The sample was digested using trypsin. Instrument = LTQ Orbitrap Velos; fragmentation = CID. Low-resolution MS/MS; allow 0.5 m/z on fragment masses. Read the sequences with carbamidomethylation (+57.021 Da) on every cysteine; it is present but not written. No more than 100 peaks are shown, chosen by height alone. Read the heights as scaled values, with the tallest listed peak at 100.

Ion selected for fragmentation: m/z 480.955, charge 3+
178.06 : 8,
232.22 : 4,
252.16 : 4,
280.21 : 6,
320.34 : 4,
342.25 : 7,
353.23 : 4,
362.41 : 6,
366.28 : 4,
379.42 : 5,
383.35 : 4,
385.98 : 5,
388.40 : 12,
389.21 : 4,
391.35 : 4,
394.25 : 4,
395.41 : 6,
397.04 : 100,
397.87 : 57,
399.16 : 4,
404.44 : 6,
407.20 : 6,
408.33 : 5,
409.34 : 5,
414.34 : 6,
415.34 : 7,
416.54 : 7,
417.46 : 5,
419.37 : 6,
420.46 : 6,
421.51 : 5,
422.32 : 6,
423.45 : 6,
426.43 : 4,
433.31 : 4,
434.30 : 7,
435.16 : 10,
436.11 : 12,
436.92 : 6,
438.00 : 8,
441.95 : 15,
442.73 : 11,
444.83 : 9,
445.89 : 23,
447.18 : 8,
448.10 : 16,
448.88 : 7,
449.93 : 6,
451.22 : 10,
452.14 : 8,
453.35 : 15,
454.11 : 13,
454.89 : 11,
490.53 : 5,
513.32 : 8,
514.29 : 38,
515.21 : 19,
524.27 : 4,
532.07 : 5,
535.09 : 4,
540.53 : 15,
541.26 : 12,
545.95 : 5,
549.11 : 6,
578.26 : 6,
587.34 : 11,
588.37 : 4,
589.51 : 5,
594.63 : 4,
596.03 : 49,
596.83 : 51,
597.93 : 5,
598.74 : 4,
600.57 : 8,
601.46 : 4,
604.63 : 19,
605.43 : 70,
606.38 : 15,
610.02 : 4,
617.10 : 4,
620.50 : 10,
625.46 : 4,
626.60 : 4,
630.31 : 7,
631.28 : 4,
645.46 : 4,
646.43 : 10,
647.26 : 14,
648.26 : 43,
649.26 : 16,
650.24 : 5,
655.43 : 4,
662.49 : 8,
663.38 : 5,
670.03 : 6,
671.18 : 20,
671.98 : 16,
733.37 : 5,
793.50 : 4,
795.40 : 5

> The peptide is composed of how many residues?
12 residues in total.

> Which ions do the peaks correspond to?
y(2) 252.16
y(3) 415.34
y(4) 514.29
y(5) 646.43
y(6) 793.50
y(6)²⁺ 397.04
y(9)²⁺ 541.26
y(10)²⁺ 605.43
y(11)³⁺ 448.10
b(2) 232.22
b(6) 648.26
b(7) 795.40
y(7)-H2O²⁺ 445.89
b(6) 13C 649.26

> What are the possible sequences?
1. VK[Label:2H(4)]ETADFK[Label:2H(4)]VYTK[Label:2H(4)]	very high

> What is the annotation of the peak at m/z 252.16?
The peak at m/z 252.16 belongs to y(2), i.e. the last 2 residues (TK), charge 1+.

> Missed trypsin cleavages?
Missed sites: 0.

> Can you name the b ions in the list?
b2, b6 and b7.

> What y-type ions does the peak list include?
y2, y3, y4, y5, y6, y9, y10 and y11.